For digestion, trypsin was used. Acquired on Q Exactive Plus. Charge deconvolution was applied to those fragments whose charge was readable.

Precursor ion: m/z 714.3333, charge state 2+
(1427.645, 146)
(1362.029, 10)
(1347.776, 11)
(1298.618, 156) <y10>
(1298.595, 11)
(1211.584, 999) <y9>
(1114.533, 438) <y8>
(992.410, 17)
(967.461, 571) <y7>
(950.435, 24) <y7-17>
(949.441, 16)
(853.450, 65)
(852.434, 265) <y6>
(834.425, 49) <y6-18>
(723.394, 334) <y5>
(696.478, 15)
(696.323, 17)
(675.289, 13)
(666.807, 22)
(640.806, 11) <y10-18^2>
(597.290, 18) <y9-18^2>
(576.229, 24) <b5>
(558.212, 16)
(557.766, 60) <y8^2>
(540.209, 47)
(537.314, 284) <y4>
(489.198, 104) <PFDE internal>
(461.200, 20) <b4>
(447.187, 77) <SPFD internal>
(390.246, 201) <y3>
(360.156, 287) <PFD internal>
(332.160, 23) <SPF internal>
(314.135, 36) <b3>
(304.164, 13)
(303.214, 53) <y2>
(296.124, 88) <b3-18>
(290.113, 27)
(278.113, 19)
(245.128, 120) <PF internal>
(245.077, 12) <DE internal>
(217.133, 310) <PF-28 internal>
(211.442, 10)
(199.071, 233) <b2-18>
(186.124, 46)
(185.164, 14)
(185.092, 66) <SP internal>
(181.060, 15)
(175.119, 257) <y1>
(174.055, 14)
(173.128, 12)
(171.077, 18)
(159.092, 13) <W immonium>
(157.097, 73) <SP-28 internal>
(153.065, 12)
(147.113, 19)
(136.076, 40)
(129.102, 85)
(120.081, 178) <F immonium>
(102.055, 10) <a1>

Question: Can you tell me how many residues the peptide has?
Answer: It contains 11 residues.

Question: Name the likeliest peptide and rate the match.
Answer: (ac)-SSPFDEWFSKR 99%

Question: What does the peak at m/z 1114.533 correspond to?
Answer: m/z 1114.533 = y8; the last 8 residues (FDEWFSKR), charge 1+.

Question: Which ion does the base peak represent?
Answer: mz=1211.584; ion=y9; description=the last 9 residues (PFDEWFSKR), charge 1+